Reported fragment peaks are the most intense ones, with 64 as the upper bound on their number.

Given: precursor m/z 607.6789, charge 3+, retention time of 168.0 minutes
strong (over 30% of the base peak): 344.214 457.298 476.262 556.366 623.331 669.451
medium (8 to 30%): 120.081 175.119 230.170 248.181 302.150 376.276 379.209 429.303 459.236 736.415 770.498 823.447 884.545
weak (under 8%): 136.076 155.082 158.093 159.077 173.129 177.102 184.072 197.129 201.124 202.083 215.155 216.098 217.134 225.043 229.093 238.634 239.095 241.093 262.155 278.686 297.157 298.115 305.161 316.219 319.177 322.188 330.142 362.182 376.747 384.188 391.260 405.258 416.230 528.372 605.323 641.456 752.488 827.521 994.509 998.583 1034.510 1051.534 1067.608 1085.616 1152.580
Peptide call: [TMT6plex]-NIVLTGGNSLFPGFR (99%)
Calculated monoisotopic mass: 1820.0148 Da | Precursor error: +0.1 ppm | Backbone bonds with an ion: 14 of 14 | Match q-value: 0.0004 | Protein match: Actin-related protein 6 (ACTR6, Q9GZN1) | Residues: 316-330 | Protein's organism: Homo sapiens | Observed mass: 1820.015 Da | Residues the ladder does not order: none
Matched peaks:
mz,ion
175.119,y1
322.188,y2
379.209,y3
476.262,y4
238.634,y4(2+)
623.331,y5
736.415,y6
823.447,y7
994.509,y9
1051.534,y10
1152.580,y11
344.214,b1
457.298,b2
556.366,b3
669.451,b4
770.498,b5
827.521,b6
884.545,b7
998.583,b8
1085.616,b9
158.093,y1-NH3
305.161,y2-NH3
362.182,y3-NH3
459.236,y4-NH3
1034.510,y10-NH3
752.488,b5-H2O
1067.608,b9-H2O
316.219,a1
429.303,a2
528.372,a3
641.456,a4
155.082,PG internal
159.077,TG internal
173.129,SL-CO internal
184.072,NS-H2O internal
201.124,SL internal
202.083,NS internal
216.098,TGG internal
229.093,GGN internal
302.150,FPG internal
330.142,TGGN internal
120.081,imm. F
230.170,intact tag

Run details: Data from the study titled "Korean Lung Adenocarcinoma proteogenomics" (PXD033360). Material from Homo sapiens was analysed. Experimental condition: material: lung tissue; clinical group: never-smoker lung adenocarcinoma without EGFR or ALK alteration; extract: tryptic peptides, high-pH reversed-phase fraction, global proteome; fraction: 2. The sample was digested using trypsin. These are HCD spectra acquired on Q Exactive.